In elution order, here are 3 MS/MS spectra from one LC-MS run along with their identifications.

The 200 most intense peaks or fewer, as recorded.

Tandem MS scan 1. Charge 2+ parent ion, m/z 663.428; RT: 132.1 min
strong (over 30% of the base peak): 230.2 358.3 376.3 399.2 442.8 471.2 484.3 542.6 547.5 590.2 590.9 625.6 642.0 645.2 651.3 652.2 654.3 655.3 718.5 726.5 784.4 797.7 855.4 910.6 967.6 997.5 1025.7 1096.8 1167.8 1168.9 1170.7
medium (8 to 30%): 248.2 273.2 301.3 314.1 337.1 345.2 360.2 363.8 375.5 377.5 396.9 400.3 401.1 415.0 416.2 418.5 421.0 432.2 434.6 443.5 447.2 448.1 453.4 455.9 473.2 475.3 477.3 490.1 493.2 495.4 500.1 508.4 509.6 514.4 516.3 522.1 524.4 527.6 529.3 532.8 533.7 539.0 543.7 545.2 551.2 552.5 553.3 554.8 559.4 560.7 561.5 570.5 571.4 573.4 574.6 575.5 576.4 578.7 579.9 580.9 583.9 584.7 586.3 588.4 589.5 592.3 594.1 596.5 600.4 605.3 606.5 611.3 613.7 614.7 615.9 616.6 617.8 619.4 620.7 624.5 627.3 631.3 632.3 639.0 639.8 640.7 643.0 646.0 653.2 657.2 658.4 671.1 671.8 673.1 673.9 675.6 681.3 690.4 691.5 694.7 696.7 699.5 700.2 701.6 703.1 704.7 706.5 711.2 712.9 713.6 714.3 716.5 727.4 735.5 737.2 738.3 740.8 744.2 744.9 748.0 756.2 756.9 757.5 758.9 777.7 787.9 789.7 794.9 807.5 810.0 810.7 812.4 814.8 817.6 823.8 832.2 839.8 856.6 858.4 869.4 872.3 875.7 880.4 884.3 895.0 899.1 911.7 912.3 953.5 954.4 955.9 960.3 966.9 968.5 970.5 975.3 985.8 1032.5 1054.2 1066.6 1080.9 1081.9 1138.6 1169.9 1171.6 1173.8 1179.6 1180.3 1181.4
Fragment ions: y4 at 416.2, y5 at 529.3, y6 at 600.4, y8 at 784.4, y9 at 855.4, y11 at 1025.7, b1 at 301.3, b2 at 358.3, b3 at 471.2, b4 at 542.6, b6 at 726.5, b8 at 910.6, b9 at 967.6, b4-H2O at 524.4, a1 at 273.2, parent-H2O++ at 654.3, b4 iso1 at 543.7, b6 iso1 at 727.4, y9 iso1 at 856.6, b8 iso1 at 911.7
Possible peptides:
- (tmt)-AGLALAALGLAR, confident, 99%
Intensity explained: 18%; Measured neutral mass: 1324.841 Da

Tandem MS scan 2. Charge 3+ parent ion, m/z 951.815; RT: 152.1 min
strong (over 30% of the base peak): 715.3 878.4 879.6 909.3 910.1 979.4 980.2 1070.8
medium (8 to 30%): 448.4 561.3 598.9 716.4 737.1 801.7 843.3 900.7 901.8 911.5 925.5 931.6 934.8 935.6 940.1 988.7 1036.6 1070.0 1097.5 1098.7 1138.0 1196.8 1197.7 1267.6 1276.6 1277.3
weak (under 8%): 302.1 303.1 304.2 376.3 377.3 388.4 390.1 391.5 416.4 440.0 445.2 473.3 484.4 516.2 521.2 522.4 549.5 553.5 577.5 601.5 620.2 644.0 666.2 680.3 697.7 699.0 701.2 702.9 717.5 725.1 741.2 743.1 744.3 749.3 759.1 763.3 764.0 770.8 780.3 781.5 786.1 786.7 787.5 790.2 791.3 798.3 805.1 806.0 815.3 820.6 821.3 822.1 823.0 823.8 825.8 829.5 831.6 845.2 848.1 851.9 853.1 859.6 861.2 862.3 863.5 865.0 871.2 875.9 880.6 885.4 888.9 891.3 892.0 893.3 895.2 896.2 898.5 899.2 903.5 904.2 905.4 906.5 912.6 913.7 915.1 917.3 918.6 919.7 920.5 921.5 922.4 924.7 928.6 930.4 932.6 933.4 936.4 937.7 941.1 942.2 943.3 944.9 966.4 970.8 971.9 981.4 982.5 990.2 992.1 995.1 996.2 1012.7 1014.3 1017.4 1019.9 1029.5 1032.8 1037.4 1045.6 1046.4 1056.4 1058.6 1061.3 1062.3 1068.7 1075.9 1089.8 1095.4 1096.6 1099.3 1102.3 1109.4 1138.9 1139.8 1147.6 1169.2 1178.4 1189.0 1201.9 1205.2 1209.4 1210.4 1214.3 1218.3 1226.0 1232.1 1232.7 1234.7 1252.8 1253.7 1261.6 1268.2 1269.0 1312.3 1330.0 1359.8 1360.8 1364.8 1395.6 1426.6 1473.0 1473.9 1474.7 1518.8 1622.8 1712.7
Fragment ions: y7 at 715.3, y8 at 878.4, y10 at 1036.6, b4 at 516.2, b7 at 798.3, b8 at 911.5, b9 at 1097.5, b10++ at 598.9, b12++ at 737.1, b13++ at 801.7, b15++ at 909.3, b17++ at 988.7, b18++ at 1070.0, b22++ at 1276.6, b17-H2O++ at 979.4, b22-H2O++ or b22-NH3++ at 1267.6, y7 iso1 at 716.4, y8 iso1 at 879.6, b8 iso1 at 912.6, y10 iso1 at 1037.4, b9 iso1 at 1098.7
Possible peptides:
- (tmt)-GGGDQGPLWVYLEDTSAYPTTIAGR, confident, 99%
Intensity explained: 36%; Measured neutral mass: 2852.423 Da

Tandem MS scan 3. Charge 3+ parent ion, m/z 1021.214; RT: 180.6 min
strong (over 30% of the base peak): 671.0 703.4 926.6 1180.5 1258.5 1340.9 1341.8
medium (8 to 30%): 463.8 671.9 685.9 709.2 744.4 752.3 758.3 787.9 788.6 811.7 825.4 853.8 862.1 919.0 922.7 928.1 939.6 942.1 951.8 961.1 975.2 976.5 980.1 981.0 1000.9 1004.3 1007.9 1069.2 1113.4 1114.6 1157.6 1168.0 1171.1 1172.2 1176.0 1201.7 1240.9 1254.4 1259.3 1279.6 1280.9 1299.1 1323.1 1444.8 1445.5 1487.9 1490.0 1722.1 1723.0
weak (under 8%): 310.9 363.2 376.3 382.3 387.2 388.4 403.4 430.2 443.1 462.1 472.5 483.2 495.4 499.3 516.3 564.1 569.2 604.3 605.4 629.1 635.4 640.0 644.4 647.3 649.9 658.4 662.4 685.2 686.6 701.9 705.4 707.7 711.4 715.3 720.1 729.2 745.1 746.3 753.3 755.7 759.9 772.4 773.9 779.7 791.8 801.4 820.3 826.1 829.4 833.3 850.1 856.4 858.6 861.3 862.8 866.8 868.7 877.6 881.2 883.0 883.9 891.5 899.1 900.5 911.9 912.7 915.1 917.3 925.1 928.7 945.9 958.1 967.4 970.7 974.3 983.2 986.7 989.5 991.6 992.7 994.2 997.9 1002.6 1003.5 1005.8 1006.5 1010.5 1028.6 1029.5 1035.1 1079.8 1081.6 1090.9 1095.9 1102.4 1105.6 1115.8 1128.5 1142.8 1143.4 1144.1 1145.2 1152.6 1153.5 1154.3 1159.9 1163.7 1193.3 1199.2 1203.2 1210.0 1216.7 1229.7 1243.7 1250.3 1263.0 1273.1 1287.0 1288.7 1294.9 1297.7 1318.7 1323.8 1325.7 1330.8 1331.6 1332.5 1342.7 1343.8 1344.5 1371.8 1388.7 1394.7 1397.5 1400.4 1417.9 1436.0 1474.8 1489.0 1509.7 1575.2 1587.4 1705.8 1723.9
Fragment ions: y3 at 387.2, y4 at 516.3, y6 at 758.3, y8 at 926.6, y8++ at 463.8, y11 at 1243.7, y12 at 1340.9, y12++ at 671.0, y13 at 1487.9, y13++ at 744.4, y16++ at 939.6, y17++ at 975.2, y21++ at 1180.5, y23++ at 1258.5, b6 at 604.3, b7 at 703.4, b13 at 1297.7, b15++ at 787.9, b16 at 1722.1, y21-H2O++ at 1171.1, b18-H2O++ at 951.8, y12 iso1 at 1341.8, y13 iso1 at 1489.0
Possible peptides:
- NATLFGVPTLVAINYFPTDTPAEIELVR, confident, 99%
Intensity explained: 32%; Measured neutral mass: 3060.620 Da

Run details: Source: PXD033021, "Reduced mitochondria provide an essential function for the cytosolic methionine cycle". Organism: Paratrimastix pyriformis. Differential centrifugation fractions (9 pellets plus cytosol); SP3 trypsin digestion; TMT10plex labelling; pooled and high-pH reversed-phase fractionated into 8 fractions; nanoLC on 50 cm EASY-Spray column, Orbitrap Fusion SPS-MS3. Experimental condition: material: cells; tmt channels: differential centrifugation subcellular fractions (LOPIT). Proteolysis was carried out with trypsin. Instrument: Orbitrap Fusion (fragmentation by CID). Low-resolution MS/MS; allow 0.5 m/z on fragment masses.